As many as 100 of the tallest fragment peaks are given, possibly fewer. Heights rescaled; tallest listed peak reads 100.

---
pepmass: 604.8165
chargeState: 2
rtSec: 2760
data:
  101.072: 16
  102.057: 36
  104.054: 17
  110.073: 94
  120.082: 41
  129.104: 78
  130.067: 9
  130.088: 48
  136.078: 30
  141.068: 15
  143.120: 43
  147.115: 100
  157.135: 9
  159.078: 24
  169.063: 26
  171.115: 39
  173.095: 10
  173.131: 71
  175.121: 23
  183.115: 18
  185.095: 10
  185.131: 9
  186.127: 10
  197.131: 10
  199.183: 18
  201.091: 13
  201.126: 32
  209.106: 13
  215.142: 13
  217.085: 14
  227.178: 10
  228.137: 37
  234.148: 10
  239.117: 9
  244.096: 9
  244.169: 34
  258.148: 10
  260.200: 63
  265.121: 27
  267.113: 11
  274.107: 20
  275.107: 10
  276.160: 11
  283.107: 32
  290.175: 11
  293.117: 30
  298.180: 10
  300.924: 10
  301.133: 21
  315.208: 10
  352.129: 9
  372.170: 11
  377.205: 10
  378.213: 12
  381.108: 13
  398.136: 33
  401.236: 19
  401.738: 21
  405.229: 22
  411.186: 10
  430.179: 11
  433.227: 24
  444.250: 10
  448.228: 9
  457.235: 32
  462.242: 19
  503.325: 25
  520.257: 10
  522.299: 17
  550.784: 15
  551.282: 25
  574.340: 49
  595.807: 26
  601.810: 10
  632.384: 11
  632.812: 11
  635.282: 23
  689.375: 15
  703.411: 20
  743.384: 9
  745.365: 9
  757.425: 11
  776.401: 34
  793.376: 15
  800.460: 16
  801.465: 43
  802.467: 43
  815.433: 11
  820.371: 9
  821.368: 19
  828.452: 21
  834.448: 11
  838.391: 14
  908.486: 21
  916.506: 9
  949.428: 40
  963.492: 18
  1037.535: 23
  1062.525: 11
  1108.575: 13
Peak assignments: y1 (147.115) | immonium H (110.073) | y1-H2O (129.104) | y2 (260.200) | y4 (574.340) | y1-NH3 (130.088) | b8 (949.428) | y6 (776.401) | y7++ (457.235) | precursor-H2O++ (595.807) | b4 (433.227) | b6 (635.282) | a4 (405.229) | b7 (821.368) | immonium Q (101.072) | y5 (689.375) | a7 (793.376) | int DWQ (430.179) | b9 (1062.525) | a2 (197.131) | b5 (520.257) | b7++ (411.186) | y7-H2O++ (448.228)
Top candidate: (pyro)-QLAHSDWQIK (99%)
Chemical formula: C55H81N15O16 | Theoretical neutral mass: 1207.5986 Da | Error: +16.4 ppm | Explained intensity: 35% | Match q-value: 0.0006 | Precursor neutral mass: 1207.618 Da | Order taken from the database: Q1-A3
Likely co-fragmented peptide: EGNDMYHEMAESGVLK [z=3] - y5 (503.325) | y7 (703.411) | y8 (834.448) | y9 (963.492)

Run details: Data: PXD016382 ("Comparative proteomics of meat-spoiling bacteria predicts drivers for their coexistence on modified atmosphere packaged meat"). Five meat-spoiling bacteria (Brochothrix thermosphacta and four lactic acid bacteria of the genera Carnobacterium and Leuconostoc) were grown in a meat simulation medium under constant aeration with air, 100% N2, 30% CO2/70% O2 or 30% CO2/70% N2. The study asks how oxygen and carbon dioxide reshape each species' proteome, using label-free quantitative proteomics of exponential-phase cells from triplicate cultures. Sample details: material: bacterial cells; medium: meat simulation medium; time: exponential growth phase. The protein sample was treated with trypsin for digestion. These are HCD spectra acquired on Q Exactive HF-X.